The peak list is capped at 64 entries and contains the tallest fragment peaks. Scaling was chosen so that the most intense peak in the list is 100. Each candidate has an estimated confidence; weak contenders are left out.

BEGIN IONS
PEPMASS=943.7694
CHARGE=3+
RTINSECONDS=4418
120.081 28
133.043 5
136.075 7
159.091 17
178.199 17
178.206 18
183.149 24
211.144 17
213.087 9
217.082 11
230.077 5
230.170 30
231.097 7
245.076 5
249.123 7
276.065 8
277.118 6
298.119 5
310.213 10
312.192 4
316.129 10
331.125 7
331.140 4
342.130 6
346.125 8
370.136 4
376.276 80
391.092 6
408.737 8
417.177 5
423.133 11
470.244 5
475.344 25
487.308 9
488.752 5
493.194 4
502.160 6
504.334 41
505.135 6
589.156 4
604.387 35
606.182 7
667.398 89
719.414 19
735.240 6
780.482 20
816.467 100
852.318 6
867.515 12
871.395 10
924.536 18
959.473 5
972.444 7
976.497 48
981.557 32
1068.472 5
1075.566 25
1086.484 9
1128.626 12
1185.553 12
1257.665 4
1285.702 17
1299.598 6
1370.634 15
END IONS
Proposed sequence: TNDC(+57.02)DFVFEWETPIVC(+57.02)PDEVK(+229.16)
Match confidence: secure, 99%
Modified residues: carbamidomethylation on C4, carbamidomethylation on C16 and a TMT 6/10/11-plex tag on K21 | Monoisotopic mass: 2828.2876 Da | Error: -0.4 ppm | Share of listed intensity explained: 64% | Bonds covered: 11 of 20 | Organism: Mus musculus | Observed mass: 2828.286 Da | Order not shown by the fragments: T1-D3, C4-D5, F6-V7, F8-T12, P13-I14
Ions assigned:
mz,ion
376.276,y1
475.344,y2
604.387,y3
719.414,y4
816.467,y5
408.737,y5^2+
976.497,y6
488.752,y6^2+
1075.566,y7
1285.702,y9
331.125,b3
606.182,b5
852.318,b7
959.473,y6-17
589.156,b5-17
735.240,b6-18
183.149,internal-PI-28
211.144,internal-PI
213.087,internal-PD
217.082,internal-DE-28
230.077,internal-ND
231.097,internal-ET
245.076,internal-DE
249.123,internal-FE-28
276.065,internal-DC(+57.02)
277.118,internal-FE
298.119,internal-EW-18
310.213,internal-PIV
312.192,internal-TPI
316.129,internal-EW
342.130,internal-PDE
391.092,internal-DC(+57.02)D
417.177,internal-WET
423.133,internal-C(+57.02)DF
470.244,internal-PIVC(+57.02)
502.160,internal-C(+57.02)PDE
505.135,internal-NDC(+57.02)D
120.081,immonium F
133.043,immonium C(cam)
159.091,immonium W
230.170,tag ion

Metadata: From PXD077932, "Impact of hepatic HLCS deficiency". Species sampled: Mus musculus. Experimental condition: run type: fraction series; material: liver; genotype: Hlcs floxed; time: 24 h fasted; tmt mix: eGFP-injected control and iCre-injected Hlcs liver knockout; fraction: 19. Protein cleavage by trypsin. Instrument: Orbitrap Fusion Lumos (fragmentation by HCD).